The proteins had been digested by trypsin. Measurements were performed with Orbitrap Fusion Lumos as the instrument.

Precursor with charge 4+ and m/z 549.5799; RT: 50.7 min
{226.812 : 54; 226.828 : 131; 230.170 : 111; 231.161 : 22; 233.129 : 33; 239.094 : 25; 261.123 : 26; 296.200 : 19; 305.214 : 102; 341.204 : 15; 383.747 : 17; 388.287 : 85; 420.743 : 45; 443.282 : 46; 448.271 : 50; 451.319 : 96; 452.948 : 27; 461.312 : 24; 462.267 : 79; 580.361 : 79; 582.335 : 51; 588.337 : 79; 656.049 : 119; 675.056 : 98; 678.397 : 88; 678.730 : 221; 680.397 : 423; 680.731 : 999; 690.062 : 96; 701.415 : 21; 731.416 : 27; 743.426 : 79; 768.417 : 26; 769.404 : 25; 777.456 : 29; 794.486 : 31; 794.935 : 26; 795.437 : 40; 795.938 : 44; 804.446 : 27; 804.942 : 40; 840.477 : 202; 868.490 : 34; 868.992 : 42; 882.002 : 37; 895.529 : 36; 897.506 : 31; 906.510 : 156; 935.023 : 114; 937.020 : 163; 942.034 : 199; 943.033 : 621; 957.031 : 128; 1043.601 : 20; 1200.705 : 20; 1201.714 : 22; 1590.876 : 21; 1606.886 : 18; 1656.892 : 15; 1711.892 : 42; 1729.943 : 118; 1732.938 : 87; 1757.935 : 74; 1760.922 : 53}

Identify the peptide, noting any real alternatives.
[TMTpro]-RYGIEK[TMTpro]PYEK[TMTpro], 0.99

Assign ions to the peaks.
231.161: b_1^2; 305.214: cleaved tag; 341.204: b_3^2; 420.743: y_4^2; 451.319: y_1; 461.312: b_1; 462.267: b_5^2; 580.361: y_2; 582.335: b_9^3; 701.415: y_6^2; 743.426: y_3; 777.456: b_4-NH3; 794.486: b_4; 840.477: y_4; 906.510: b_5-NH3

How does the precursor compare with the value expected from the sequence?
Calculated m/z: 549.5806; error: -1.2 ppm.

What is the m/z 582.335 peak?
The peak at m/z 582.335 is assigned to b_9^3, which represents the first 9 residues (RYGIEKPYE), charge 3+.